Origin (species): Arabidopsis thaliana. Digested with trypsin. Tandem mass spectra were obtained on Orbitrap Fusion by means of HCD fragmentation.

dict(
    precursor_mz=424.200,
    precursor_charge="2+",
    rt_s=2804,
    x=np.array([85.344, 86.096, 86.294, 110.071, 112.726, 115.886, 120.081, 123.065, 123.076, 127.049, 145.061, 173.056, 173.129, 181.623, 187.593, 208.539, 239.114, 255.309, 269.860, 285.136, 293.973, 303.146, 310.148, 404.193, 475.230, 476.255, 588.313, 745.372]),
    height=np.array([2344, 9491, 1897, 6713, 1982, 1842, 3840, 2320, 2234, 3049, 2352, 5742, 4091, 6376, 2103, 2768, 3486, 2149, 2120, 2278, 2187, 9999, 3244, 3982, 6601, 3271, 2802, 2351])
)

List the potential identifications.
DGSLATHF
Conf.: confident
Competing matches: n/a

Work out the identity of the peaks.
86.096: immonium L/I
110.071: immonium H
120.081: immonium F
145.061: a2
173.056: b2
239.114: internal TH
285.136: y2-H2O
303.146: y2
404.193: y3
475.230: y4
588.313: y5

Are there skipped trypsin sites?
There are none.